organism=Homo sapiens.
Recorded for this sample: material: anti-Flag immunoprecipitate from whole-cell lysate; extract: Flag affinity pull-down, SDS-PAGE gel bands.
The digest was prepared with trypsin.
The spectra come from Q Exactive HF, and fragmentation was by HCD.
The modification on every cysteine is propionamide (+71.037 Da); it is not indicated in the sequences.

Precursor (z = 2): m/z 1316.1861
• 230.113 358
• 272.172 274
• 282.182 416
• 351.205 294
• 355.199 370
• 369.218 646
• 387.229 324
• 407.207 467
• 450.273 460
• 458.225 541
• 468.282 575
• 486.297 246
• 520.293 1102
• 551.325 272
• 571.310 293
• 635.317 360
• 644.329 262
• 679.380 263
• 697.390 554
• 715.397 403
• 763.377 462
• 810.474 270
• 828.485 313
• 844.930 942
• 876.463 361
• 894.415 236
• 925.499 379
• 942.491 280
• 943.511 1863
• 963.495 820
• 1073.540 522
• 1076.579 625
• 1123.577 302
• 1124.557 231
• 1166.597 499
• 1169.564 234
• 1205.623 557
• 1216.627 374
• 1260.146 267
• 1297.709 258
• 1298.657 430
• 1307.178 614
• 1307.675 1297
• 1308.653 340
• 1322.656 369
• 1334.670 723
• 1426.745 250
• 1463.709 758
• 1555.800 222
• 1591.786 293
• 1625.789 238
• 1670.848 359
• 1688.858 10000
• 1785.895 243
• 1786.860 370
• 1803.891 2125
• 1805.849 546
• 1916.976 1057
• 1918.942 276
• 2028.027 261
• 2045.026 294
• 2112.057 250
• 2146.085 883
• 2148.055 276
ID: LSVSVTQLDPKEEELSLQDITMR, firm, 99%
Chemical formula: C112H191N29O41S
Monoisotopic mass: 2630.3473 Da
Share of listed intensity explained: 84%
Cleavages seen: 18 of 22
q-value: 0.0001
Protein: Actin-binding protein WASF1 (WASF1, Q92558)
Protein's organism: Homo sapiens
Observed mass: 2630.358 Da
Identified fragments: y3 +TMR at 407.207, y4 +I at 520.293, y5 +D at 635.317, y6 +Q at 763.377, y7 +L at 876.463, y8 +S at 963.495, y9 +L at 1076.579, y10 +E at 1205.623, y11 +E at 1334.670, y12 +E at 1463.709, y13 +K at 1591.786, y14 +P at 1688.858, y14(2+) at 844.930, y15 +D at 1803.891, y16 +L at 1916.976, y17 +Q at 2045.026, y18 +T at 2146.085, y18(2+) at 1073.540, y20(2+) +SV at 1166.597, b4 at 387.229, b5 +V at 486.297, b7 +TQ at 715.397, b8 +L at 828.485, b9 +D at 943.511, b12 +PKE at 1297.709, b13 +E at 1426.745, b14 +E at 1555.800, b19 at 2112.057, y14-H2O at 1670.848, y15-H2O at 1785.895, y15-NH3 at 1786.860, y17-NH3 at 2028.027, b3-H2O at 282.182, b4-H2O at 369.218, b5-H2O at 468.282, b7-H2O at 697.390, b8-H2O at 810.474, b9-H2O at 925.499, precursor-H2O(2+) at 1307.178, precursor-NH3(2+) at 1307.675, int TQ at 230.113, int PKE at 355.199, int TQLD at 458.225